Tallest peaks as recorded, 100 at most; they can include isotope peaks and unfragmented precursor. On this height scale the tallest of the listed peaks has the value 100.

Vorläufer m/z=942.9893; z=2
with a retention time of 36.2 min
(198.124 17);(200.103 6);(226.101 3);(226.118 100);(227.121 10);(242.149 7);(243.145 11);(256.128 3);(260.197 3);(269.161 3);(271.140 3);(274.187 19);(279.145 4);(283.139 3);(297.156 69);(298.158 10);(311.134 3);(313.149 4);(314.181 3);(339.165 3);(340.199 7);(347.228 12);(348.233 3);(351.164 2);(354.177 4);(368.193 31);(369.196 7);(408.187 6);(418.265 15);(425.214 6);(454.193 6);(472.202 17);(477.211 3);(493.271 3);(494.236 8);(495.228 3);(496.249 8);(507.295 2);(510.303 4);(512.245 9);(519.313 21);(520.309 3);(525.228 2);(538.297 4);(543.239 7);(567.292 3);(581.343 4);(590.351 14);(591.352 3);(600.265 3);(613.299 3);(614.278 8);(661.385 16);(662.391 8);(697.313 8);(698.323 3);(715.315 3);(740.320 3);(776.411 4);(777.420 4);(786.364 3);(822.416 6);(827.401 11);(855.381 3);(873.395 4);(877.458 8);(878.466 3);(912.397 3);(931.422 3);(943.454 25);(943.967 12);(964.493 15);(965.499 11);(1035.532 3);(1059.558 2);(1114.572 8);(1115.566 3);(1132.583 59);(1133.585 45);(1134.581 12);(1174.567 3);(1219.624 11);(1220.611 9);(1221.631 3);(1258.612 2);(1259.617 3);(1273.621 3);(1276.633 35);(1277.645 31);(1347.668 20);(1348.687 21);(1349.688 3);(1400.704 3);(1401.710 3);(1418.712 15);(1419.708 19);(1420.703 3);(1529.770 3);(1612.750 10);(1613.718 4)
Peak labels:
200.103 internal AAG
242.149 b(3)
256.128 internal SPA
260.197 y(2)
271.140 internal QAA
297.156 internal APQ
298.158 internal APQ 13C
313.149 internal AGSP
347.228 y(3)
348.233 y(3) 13C
368.193 internal APQA
369.196 internal APQA 13C
418.265 y(4)
425.214 internal PQAAG
472.202 internal PASTD
510.303 a(6)
512.245 internal PQAAGS
519.313 y(5)
538.297 b(6)
543.239 internal PASTDA
590.351 y(6)
591.352 y(6) 13C
661.385 y(7)
662.391 y(7) 13C
776.411 y(8)
822.416 y(18)++
877.458 y(9)
878.466 y(9) 13C
964.493 y(10)
965.499 y(10) 13C
1035.532 y(11)
1114.572 y(12)-H2O
1115.566 y(12)-H2O 13C
1132.583 y(12)
1133.585 y(12) 13C
1134.581 y(12) 13C2
1219.624 y(13)
1258.612 y(14)-H2O
1259.617 y(14)-NH3
1276.633 y(14)
1277.645 y(14) 13C
1347.668 y(15)
1400.704 y(16)-H2O
1401.710 y(16)-H2O 13C
1418.712 y(16)
1419.708 y(16) 13C
1420.703 y(16) 13C2
Rank 1: GIAPQAAGSPASTDAATASLK
P(correct): 0.99
Mods: none; Molecular formula: C79H133N23O30; Monoisotopic mass: 1883.9589 Da; Matched intensity: 60%; Backbone bonds with an ion: 16 of 20; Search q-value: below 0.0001

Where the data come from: Organism: Leishmania mexicana MHOM/GT/2001/U1103. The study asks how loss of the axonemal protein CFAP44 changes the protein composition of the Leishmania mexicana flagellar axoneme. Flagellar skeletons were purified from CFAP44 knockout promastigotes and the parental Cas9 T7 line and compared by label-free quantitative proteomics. The sample: strain: MHOM/GT/2001/U1103 Cas9 T7; material: flagellar skeletons (axonemes) of promastigotes; genotype: parental (Cas9 T7); extract: detergent- and salt-insoluble flagellar skeleton fraction. Protease: trypsin. Fragment spectra were generated by HCD and measured on Q Exactive.